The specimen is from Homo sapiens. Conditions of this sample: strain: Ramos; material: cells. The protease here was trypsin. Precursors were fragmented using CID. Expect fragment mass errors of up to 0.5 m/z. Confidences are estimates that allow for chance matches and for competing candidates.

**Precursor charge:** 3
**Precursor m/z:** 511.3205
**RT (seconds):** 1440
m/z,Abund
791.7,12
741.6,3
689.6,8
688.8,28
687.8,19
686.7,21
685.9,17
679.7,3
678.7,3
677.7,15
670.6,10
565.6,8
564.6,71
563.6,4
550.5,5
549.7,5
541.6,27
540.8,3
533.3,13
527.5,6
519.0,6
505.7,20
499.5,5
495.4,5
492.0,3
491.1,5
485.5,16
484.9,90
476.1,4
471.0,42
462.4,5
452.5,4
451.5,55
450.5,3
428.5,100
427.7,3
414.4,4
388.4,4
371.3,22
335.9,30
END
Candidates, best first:
#1 [TMTpro]-VEHANIIK[TMTpro]: very high, 99%
Precursor mass error: +1.1 ppm
Explained intensity: 66%
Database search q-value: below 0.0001
Species: Homo sapiens
What each peak is:
- b3++, 335.9
- b4++, 371.3
- b5++, 428.5
- y1, 451.5
- y1 iso1, 452.5
- b6++, 484.9
- prec-H2O+++, 505.7
- b7++, 541.6
- y2, 564.6
- y2 iso1, 565.6
- b3, 670.6
- y3, 677.7
- y3 iso1, 678.7
- b4, 741.6
- y4, 791.7